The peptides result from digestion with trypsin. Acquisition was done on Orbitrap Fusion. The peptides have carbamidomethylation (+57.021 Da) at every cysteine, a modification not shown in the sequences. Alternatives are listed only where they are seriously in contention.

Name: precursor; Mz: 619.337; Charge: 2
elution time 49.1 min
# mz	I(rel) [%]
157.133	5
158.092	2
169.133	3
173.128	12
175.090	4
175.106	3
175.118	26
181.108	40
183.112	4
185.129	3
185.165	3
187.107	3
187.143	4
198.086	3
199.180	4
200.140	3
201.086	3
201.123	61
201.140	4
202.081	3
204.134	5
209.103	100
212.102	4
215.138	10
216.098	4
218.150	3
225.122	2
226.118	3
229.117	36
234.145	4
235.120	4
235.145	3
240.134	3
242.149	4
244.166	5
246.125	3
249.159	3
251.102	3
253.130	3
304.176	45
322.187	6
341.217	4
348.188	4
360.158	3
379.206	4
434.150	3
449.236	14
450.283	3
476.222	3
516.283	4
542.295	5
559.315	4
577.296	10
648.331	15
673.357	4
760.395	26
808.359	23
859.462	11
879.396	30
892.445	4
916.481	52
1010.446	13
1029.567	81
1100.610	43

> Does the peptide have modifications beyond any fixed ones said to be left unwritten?
No, nothing to report.

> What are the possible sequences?
HALGVSNPSSLR
Confidence: 99%

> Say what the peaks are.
[(209.103, "b(2)+"), (1029.567, "y(10)+"), (201.123, "int. SL"), (916.481, "y(9)+"), (304.176, "b(3)-H2O+"), (1100.610, "y(11)+"), (181.108, "a(2)+"), (175.118, "y(1)+"), (760.395, "y(7)+"), (173.128, "int. SL-CO"), (859.462, "y(8)+"), (322.187, "b(3)+"), (157.133, "int. AL-CO"), (542.295, "y(5)-NH3+"), (559.315, "y(5)+"), (379.206, "b(4)+"), (242.149, "int. ALG"), (341.217, "int. ALGV"), (183.112, "int. SL-H2O"), (673.357, "y(6)+"), (212.102, "int. NP"), (187.107, "int. VS"), (202.081, "int. SN"), (185.129, "int. AL"), (158.092, "y(1)-NH3+")]